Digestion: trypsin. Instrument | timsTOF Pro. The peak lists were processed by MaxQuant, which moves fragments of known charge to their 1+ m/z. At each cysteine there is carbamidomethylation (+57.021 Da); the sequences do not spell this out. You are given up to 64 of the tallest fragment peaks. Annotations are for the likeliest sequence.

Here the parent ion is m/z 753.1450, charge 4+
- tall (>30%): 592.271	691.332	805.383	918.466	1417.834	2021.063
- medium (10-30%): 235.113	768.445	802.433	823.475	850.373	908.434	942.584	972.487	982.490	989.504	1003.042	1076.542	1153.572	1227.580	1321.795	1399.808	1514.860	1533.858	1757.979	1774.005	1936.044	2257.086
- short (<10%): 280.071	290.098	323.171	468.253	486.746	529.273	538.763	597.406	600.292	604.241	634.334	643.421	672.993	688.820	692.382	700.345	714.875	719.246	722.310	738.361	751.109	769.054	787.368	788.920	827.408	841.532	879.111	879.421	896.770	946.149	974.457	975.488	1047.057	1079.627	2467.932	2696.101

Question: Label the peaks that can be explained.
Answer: 597.406 y5; 841.532 y7; 942.584 y8; 1417.834 y13; 823.475 y15^2+; 1774.005 y16; 2021.063 y18; 592.271 b5; 805.383 b7; 918.466 b8; 989.504 b9; 1076.542 b10; 1514.860 y14-18; 787.368 b7-18; 486.746 b9-17^2+

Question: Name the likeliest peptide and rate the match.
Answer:
1) HPLDEVNLASCQLDPAGLHTLMPVLLR | 99%